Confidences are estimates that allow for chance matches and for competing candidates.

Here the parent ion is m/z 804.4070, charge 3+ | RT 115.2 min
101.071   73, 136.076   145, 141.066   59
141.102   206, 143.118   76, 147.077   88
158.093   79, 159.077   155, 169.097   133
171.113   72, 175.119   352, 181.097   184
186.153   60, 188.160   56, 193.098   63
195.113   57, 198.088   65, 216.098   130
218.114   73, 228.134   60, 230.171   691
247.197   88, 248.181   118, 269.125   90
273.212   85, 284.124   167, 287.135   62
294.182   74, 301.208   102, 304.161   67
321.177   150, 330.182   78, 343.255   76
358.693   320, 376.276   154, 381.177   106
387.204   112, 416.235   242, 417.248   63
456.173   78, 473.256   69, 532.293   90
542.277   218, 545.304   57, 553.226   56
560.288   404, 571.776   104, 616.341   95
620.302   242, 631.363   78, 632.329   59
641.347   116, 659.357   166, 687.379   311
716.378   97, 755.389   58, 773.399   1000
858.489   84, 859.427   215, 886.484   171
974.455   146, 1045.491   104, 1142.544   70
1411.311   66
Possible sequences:
1) (+229.16)-ADGSVGGLASQPPADGDAAQLER (confidence 99%)
PTMs: a TMT 6/10/11-plex tag on the N-terminus
Calculated monoisotopic mass: 2410.1927 Da
Precursor mass error: +2.7 ppm
Matched intensity: 78%
Cleavages seen: 19 of 22
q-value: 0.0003
Observed mass: 2410.199 Da
Fragment ions:
773.399	b7
230.171	intact tag
560.288	b4
175.119	y1
687.379	y6
620.302	y12++
416.235	b2
542.277	b4-H2O
859.427	y8
141.102	int(PA-CO)
886.484	b8
284.124	int(PAD)
659.357	b5
159.077	int(AS)
974.455	y9
169.097	int(PA)
216.098	int(SQ)
641.347	b5-H2O
381.177	int(PPAD)
571.776	y11++
1045.491	y10
301.208	b1
716.378	b6
616.341	y5
532.293	a4
273.212	a1
858.489	a8
158.093	y1-NH3
456.173	int(PADGD)
631.363	a5
143.118	int(GL-CO)
101.071	imm(Q)
171.113	int(GL)
1142.544	y11
473.256	b3
304.161	y2
198.088	int(SQ-H2O)
417.248	y3
287.135	y2-NH3
228.134	int(GGL)
141.066	int(AS-H2O)
755.389	b7-H2O
545.304	y4
195.113	int(PP)
553.226	int(PPADGD)

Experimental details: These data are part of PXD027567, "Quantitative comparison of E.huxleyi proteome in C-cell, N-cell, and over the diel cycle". The sample comes from Emiliania huxleyi. Quantitative TMT proteomics of whole-cell Emiliania huxleyi proteome over a 24 hour light/dark cycle, and comparing calcifying C-cells with non-calcifying N-cells. The design samples time points across the diel cycle. Enzymatic digestion was performed using trypsin. Run on Q Exactive HF, fragmented with HCD.